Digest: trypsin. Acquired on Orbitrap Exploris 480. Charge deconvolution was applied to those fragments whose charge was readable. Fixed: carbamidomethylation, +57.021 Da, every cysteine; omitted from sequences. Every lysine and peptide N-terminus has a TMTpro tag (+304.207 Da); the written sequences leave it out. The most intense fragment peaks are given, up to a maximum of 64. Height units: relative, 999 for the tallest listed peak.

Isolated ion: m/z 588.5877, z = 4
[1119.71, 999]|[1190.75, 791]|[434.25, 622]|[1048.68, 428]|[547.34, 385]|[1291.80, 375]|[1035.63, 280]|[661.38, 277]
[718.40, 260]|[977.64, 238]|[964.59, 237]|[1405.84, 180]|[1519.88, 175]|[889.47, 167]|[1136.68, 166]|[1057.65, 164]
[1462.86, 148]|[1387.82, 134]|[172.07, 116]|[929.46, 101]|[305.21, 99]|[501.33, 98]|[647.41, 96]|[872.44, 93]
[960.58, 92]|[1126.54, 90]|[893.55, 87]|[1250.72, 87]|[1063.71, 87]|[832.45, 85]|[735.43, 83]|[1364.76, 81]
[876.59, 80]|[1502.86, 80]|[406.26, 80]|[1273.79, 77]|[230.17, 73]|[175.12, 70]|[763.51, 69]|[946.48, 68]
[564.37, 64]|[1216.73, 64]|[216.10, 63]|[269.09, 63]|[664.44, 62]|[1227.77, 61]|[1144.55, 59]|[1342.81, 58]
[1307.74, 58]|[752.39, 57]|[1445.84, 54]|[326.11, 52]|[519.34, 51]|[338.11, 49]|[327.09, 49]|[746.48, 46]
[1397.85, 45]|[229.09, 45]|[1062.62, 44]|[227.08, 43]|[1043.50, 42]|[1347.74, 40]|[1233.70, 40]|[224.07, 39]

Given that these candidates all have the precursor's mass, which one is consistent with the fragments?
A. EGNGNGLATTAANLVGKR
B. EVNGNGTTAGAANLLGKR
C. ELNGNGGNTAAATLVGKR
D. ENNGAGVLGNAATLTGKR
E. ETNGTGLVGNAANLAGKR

C: ELNGNGGNTAAATLVGKR.

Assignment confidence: confident, 99%
Peak identities:
1119.71 y8
1190.75 y9
434.25 b1
1048.68 y7
547.34 b2
1291.80 y10
661.38 b3
718.40 b4
977.64 y6
1405.84 y11
1519.88 y13
889.47 b6
1462.86 y12
1387.82 y11-H2O
172.07 int(NG)
929.46 b7-NH3
305.21 whole tag
647.41 y3-NH3
872.44 b6-NH3
832.45 b5
876.59 y5
1502.86 y13-NH3
406.26 a1
1273.79 y10-H2O
175.12 y1
763.51 y4
946.48 b7
216.10 int(NT)
664.44 y3
1144.55 b9-NH3
1445.84 y12-NH3
519.34 a2
746.48 y4-NH3
229.09 int(GNG)
1043.50 b8-NH3